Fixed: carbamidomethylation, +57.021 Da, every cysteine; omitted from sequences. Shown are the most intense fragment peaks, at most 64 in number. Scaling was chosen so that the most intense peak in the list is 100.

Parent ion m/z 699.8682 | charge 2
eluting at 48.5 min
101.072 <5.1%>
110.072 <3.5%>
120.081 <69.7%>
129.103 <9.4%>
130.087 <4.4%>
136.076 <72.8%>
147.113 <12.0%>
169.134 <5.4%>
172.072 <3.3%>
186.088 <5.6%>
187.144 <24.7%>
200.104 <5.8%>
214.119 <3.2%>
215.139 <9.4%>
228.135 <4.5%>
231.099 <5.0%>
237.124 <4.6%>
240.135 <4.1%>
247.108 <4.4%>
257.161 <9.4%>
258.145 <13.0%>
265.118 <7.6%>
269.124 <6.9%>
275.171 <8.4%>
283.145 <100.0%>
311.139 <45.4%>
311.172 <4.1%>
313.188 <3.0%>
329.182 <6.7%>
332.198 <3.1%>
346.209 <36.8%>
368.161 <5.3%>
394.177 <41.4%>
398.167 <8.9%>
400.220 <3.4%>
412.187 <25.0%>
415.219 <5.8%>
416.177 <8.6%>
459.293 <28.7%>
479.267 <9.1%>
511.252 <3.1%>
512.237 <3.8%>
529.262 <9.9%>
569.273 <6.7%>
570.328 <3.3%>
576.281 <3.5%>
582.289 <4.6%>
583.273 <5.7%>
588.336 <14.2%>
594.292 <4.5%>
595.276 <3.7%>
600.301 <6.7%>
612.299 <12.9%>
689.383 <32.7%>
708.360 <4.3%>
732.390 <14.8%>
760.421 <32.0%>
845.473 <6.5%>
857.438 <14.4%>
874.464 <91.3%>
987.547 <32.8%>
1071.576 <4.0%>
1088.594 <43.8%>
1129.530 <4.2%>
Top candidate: FYTINATEIAQK
Confidence in the match: 0.99
Modified residues: none; Chemical formula: C64H99N15O20; Calculated monoisotopic mass: 1397.7191 Da; Precursor mass error: +2.0 ppm; Matched intensity: 85%; Bond coverage: 10 of 11; Observed mass: 1397.722 Da; Order taken from the database: F1-Y2
Matched peaks: Q immonium at 101.072, F immonium at 120.081, y1-H2O at 129.103, y1-NH3 at 130.087, Y immonium at 136.076, y1 at 147.113, int NA at 186.088, int TI-CO at 187.144, int AQ at 200.104, int TI at 215.139, int IN at 228.135, int TE at 231.099, int YT-CO at 237.124, int YT-H2O at 247.108, y2-H2O at 257.161, y2-NH3 at 258.145, int YT at 265.118, y2 at 275.171, a2 at 283.145, b2 at 311.139, int IAQ at 313.188, y3-NH3 at 329.182, y3 at 346.209, b3-H2O at 394.177, int TINA at 400.220, b3 at 412.187, int ATEI at 415.219, int NATE at 416.177, y4 at 459.293, y5-H2O at 570.328, y5 at 588.336, y6 at 689.383, y7 at 760.421, y8-NH3 at 857.438, y8 at 874.464, y9 at 987.547, y10-NH3 at 1071.576, y10 at 1088.594

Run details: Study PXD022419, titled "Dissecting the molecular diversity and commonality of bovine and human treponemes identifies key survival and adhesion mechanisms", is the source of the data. Recorded for this sample: organism: Treponema phagedenis; material: cell pellet. The peptides result from digestion with trypsin. The instrument used was Q Exactive.